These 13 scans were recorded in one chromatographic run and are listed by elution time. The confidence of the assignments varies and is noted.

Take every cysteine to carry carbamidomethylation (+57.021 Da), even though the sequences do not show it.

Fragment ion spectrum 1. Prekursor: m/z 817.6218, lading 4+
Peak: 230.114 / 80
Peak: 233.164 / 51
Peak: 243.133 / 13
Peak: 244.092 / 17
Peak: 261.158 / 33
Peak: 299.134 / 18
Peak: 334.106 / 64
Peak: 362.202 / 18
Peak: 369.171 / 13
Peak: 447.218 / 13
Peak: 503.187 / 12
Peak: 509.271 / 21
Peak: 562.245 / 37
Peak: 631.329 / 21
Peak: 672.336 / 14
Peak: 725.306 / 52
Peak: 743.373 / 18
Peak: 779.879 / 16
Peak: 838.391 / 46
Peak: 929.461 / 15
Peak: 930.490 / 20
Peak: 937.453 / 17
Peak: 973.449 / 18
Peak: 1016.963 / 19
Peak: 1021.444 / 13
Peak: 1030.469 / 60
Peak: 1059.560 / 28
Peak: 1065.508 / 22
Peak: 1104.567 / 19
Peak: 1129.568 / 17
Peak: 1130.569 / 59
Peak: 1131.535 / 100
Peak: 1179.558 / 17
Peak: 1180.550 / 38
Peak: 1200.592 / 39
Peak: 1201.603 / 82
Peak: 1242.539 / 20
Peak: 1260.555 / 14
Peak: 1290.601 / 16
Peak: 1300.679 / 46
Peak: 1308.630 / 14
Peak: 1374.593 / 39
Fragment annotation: no assignments
Ranking: no peptide assigned
Seems to contain ions of: TQSAWNSDSEKPFDDHLQNGAVLYDNEGK (4+), giving b2 230.114, y4 447.218, y5 562.245, y6 725.306, y7 838.391, y11 1179.558

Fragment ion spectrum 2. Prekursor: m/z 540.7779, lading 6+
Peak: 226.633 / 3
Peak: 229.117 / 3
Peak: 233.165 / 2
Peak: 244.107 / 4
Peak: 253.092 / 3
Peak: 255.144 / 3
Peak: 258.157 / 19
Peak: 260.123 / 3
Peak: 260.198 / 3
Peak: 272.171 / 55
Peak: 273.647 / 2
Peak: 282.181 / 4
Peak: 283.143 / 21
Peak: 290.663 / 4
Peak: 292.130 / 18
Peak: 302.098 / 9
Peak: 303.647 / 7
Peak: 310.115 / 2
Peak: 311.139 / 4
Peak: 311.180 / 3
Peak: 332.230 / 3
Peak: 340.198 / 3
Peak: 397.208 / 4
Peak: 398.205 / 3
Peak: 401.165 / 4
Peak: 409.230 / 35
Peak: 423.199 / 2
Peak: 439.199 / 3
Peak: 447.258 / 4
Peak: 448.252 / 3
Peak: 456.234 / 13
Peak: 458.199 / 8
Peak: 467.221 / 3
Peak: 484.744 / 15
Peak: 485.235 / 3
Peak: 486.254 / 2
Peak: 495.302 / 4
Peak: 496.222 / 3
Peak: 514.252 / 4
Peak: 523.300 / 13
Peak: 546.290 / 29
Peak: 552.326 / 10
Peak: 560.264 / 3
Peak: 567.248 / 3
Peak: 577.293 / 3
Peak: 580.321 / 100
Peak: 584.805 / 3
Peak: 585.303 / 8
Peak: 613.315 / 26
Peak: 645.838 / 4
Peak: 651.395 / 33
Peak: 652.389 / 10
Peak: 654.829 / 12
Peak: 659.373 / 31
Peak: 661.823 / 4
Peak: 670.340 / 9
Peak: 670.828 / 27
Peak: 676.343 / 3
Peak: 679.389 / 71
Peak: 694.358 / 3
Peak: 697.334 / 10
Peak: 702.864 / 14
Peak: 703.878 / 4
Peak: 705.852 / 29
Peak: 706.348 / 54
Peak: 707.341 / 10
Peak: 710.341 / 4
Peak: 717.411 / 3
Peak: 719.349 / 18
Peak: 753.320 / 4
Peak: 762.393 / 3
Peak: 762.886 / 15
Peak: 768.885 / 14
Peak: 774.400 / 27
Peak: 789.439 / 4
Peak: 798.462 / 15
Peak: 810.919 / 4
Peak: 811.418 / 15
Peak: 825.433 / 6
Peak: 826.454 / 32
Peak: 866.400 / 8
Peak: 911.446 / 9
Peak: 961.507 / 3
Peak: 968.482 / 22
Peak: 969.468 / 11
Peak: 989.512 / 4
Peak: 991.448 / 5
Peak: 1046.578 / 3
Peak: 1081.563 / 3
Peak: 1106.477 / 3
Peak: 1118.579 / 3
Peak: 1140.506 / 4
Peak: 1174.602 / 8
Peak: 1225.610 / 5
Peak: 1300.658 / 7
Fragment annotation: no assignments
Ranking: not identified

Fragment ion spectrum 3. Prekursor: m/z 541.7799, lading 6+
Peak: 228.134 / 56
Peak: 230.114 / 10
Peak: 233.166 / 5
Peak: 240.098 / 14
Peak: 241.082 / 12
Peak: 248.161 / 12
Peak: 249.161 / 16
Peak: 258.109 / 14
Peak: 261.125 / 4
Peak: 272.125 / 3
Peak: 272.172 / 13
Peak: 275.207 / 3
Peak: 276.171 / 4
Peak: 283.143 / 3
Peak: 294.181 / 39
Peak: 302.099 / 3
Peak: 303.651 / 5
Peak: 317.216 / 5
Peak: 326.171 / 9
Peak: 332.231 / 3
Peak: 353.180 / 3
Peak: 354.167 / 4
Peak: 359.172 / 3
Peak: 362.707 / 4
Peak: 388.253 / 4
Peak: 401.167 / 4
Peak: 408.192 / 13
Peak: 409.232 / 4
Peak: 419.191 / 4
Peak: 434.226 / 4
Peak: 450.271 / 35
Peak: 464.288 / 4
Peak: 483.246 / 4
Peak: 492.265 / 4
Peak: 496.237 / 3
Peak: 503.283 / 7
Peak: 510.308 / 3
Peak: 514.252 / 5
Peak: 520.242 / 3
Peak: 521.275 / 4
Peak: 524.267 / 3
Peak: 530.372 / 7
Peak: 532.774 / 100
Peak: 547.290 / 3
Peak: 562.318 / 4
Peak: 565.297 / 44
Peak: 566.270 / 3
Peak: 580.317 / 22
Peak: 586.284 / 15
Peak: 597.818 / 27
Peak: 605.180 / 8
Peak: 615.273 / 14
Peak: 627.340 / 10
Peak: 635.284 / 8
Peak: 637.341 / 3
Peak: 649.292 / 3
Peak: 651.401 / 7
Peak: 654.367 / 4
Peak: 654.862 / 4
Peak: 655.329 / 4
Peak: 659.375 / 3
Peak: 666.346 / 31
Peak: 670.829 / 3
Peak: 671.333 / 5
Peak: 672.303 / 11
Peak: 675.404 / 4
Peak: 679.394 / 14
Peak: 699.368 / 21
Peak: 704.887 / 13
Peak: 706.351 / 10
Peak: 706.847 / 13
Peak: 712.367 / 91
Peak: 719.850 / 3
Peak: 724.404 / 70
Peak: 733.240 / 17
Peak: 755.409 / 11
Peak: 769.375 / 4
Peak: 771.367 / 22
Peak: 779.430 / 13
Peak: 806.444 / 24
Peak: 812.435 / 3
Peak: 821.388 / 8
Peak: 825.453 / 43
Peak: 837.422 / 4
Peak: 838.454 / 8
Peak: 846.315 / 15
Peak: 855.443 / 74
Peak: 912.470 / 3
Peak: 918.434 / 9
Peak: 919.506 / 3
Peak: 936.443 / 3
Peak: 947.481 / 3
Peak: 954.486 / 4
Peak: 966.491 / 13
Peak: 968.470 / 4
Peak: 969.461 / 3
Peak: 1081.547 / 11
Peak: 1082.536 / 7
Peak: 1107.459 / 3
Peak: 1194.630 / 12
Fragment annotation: no assignments
Ranking: no reliable match

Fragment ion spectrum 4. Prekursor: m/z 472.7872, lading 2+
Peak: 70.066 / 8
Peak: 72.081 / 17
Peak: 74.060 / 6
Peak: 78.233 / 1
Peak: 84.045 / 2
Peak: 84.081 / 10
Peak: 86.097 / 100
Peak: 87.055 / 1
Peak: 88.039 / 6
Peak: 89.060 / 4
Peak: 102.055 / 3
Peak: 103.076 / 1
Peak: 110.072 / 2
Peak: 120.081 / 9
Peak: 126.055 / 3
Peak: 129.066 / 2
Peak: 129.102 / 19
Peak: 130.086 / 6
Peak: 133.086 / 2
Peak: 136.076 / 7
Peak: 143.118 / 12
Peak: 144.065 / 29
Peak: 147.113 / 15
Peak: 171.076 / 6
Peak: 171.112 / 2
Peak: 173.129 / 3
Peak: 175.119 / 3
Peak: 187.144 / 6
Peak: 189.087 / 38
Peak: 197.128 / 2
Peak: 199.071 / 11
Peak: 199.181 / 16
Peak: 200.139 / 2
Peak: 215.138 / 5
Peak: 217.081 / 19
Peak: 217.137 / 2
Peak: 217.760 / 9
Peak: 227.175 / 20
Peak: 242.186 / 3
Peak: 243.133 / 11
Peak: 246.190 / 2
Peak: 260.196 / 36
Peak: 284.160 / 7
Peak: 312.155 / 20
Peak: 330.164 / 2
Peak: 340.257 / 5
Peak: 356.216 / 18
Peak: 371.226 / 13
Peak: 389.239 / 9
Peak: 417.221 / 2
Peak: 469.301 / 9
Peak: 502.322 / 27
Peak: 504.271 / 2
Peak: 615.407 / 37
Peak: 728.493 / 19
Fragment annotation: no assignments
Ranking: no reliable match

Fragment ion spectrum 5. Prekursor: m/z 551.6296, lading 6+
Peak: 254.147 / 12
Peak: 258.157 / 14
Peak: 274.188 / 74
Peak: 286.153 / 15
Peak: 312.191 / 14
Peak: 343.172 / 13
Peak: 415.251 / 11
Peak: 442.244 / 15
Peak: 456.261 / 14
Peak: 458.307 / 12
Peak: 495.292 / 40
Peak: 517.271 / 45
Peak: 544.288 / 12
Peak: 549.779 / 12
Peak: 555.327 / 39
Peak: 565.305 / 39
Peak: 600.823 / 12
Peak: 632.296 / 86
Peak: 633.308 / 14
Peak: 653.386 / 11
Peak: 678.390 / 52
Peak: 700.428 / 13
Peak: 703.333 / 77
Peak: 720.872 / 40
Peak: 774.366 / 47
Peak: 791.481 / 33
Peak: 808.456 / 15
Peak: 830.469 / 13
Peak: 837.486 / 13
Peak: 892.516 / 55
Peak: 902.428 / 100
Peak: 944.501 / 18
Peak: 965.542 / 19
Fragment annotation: no assignments
Ranking: no reliable match

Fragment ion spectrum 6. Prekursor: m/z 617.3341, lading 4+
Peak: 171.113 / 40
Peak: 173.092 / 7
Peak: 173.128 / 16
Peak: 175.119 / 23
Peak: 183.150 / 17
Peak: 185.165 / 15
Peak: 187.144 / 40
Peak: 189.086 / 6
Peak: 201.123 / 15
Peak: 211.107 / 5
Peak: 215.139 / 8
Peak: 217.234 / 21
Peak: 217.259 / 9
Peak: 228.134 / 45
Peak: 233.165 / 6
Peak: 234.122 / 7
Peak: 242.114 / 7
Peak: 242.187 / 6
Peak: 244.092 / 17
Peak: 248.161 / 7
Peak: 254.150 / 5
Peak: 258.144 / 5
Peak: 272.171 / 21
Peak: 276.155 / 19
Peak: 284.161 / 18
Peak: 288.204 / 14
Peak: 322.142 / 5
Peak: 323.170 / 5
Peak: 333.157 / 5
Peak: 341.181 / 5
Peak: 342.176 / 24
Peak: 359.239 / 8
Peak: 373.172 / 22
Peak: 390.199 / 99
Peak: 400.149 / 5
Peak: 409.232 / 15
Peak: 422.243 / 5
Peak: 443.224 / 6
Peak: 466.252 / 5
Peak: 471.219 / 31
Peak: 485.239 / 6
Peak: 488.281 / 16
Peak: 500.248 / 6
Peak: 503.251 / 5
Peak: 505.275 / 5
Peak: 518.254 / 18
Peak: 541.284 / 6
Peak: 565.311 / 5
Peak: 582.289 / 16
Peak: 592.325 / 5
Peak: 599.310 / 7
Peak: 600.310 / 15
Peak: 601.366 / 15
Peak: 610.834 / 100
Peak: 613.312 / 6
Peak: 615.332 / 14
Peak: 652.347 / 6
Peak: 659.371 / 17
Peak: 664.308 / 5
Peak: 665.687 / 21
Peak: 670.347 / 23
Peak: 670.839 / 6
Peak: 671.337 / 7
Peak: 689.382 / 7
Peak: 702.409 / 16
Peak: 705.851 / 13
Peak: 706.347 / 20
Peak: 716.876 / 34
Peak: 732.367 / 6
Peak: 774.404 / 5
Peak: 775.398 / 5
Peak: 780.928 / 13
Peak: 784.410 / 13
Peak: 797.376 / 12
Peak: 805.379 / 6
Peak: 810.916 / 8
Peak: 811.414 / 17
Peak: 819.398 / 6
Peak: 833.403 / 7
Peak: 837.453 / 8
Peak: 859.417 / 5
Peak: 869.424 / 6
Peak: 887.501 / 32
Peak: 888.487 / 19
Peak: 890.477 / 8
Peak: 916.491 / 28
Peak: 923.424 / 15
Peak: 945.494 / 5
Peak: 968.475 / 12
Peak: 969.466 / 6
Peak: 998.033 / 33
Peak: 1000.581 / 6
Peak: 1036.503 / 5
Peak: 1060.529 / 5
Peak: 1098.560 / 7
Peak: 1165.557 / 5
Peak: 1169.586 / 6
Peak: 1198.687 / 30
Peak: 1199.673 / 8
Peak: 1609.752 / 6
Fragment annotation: no assignments
Ranking: no peptide assigned

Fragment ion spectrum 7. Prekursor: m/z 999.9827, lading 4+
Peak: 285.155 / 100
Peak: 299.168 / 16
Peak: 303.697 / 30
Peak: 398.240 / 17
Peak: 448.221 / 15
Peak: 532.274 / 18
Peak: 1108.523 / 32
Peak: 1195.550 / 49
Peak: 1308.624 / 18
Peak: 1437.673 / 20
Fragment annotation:
mz,ion
532.274,y4
1195.550,b22²⁺
Ranking:
#1 LGPVQYEGNHSMMPGQFASEKTYSAQTALLIDEEVR: 0.60

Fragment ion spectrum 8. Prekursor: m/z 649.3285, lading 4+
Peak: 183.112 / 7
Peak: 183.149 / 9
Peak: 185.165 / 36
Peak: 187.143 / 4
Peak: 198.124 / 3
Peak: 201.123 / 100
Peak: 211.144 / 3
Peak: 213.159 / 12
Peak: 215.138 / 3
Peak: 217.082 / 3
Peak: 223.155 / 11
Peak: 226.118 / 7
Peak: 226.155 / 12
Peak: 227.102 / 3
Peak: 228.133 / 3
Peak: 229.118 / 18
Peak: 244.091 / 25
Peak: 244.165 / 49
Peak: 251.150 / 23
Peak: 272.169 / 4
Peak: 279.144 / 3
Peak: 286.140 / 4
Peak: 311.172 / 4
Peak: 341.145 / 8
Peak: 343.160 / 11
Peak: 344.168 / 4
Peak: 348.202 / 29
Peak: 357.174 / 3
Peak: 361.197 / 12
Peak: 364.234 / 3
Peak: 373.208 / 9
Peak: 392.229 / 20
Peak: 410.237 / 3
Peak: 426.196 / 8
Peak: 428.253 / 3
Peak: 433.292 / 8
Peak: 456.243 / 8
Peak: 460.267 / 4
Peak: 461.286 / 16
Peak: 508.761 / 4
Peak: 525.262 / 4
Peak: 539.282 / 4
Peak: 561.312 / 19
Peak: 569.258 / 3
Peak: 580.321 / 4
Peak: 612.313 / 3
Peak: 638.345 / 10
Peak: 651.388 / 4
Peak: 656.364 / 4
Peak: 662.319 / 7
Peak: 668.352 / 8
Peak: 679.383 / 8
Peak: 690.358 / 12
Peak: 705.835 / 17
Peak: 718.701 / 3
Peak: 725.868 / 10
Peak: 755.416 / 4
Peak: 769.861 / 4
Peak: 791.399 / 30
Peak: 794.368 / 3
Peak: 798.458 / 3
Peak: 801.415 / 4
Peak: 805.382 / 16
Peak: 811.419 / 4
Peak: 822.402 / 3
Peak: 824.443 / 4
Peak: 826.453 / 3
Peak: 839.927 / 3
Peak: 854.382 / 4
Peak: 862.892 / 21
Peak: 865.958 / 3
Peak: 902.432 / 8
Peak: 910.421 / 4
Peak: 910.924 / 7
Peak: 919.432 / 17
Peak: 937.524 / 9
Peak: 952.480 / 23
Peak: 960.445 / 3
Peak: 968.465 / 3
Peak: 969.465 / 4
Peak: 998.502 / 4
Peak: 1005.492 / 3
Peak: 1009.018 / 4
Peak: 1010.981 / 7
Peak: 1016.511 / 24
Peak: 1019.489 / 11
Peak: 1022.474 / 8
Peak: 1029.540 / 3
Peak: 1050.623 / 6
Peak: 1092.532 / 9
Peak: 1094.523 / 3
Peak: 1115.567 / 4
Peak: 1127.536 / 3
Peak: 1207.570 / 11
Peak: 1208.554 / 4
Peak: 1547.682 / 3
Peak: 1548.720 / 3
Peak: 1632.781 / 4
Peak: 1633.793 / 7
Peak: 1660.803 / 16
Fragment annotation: no assignments
Ranking: no reliable match

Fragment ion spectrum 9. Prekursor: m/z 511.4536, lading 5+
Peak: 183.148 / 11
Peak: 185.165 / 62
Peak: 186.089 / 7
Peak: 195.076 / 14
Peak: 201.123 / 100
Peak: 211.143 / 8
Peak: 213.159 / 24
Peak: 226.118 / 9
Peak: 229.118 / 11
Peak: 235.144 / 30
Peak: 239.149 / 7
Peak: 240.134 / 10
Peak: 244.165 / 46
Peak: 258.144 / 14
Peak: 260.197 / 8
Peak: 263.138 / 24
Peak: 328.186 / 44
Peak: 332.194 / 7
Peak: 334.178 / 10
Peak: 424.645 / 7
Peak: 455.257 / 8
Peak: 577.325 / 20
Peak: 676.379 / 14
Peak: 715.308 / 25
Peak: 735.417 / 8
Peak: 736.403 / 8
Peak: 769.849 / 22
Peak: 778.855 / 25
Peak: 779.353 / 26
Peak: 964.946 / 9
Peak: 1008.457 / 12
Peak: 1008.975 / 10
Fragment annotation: no assignments
Ranking: unknown

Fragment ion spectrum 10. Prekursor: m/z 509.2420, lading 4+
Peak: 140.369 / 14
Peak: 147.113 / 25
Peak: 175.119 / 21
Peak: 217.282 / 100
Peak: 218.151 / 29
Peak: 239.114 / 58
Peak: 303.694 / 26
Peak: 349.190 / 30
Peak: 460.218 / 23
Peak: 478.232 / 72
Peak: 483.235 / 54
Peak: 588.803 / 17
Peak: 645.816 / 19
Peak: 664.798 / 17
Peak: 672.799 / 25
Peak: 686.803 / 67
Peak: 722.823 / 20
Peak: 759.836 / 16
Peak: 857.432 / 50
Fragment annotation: no assignments
Ranking: unassigned

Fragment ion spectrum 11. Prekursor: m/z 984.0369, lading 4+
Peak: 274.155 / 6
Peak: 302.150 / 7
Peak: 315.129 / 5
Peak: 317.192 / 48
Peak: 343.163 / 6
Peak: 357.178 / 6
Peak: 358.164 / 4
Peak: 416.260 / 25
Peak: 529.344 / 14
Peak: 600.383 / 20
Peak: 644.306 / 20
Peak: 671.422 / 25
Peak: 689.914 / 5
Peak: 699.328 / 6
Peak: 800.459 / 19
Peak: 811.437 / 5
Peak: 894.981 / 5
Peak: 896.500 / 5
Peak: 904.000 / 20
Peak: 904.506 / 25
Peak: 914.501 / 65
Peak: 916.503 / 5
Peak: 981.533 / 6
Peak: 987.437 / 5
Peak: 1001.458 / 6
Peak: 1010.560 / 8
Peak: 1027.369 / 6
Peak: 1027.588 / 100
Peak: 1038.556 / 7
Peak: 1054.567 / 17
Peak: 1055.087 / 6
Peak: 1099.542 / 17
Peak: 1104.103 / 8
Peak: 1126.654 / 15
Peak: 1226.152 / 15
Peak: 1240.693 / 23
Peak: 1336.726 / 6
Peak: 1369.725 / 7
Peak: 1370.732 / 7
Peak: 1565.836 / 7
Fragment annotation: no assignments
Ranking: unknown

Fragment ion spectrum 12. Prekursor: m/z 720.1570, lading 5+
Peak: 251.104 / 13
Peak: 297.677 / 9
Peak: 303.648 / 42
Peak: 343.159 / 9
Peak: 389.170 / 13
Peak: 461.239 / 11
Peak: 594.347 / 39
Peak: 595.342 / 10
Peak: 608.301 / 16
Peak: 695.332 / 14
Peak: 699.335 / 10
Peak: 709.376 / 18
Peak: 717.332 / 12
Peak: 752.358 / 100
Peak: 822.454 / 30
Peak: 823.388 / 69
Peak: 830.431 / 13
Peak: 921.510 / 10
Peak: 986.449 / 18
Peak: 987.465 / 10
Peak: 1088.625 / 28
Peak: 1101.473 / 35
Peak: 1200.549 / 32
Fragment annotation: no assignments
Ranking: unidentified

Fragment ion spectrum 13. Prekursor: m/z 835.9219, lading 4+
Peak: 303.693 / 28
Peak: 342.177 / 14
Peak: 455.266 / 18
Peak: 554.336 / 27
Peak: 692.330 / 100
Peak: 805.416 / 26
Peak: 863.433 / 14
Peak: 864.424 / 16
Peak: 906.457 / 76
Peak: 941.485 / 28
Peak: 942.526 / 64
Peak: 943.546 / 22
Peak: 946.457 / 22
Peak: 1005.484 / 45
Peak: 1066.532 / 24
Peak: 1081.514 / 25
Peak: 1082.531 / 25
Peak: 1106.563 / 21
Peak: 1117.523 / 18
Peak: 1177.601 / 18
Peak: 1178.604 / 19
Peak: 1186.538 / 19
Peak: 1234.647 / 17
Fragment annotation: no assignments
Ranking: unassigned

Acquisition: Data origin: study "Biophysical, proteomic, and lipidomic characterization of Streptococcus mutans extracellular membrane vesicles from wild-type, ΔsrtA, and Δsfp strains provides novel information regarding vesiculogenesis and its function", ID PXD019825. Species of origin: Streptococcus mutans serotype C. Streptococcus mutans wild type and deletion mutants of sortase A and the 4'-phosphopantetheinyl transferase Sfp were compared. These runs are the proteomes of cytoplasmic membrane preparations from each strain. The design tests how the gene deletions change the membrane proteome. The sample: material: cytoplasmic membrane; medium: Terleckyj defined medium; genotype: srtA deletion. Enzyme used for proteolysis: trypsin. The experiment used Q Exactive HF as its mass spectrometer.